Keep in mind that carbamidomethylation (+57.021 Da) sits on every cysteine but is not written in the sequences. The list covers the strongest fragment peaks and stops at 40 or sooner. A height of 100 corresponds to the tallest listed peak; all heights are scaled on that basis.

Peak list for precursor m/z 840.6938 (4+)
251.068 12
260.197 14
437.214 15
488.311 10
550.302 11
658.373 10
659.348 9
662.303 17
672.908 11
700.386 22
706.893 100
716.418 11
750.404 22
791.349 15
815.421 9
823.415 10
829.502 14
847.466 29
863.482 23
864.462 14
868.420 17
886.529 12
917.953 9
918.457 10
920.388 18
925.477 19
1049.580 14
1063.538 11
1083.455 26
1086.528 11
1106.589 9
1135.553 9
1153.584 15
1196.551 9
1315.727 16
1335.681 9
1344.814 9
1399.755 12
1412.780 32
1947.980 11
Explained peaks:
y2: 260.197
y4: 488.311
y6: 750.404
y7: 863.482
y12: 1315.727
y12²⁺: 658.373
y13: 1412.780
y13²⁺: 706.893
b6: 716.418
b7: 829.502
b9: 1049.580
b10: 1106.589
b16²⁺: 868.420
b17²⁺: 917.953
b18: 1947.980
int. PPGAN: 437.214
int. PPGANL: 550.302
b17²⁺ isotope: 918.457
Matches:
1. LRVPSYLGYGNEGVDDVIPPGANLLFDVELK | 90%
Mods: none | Matched intensity: 53% | Cleavages seen: 12 of 30 | Order not shown by the fragments: L1-Y6, G8-Y9, N11-D16, P20-L24, F26-D27, V28-E29, L30-K31

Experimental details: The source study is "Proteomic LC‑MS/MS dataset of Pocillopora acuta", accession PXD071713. Biological source: Pocillopora acuta. Recorded for this sample: material: whole larvae (pool of 10); time: planula larva. The peptides result from digestion with trypsin. For these measurements the instrument was Q Exactive HF and fragmentation was done by HCD.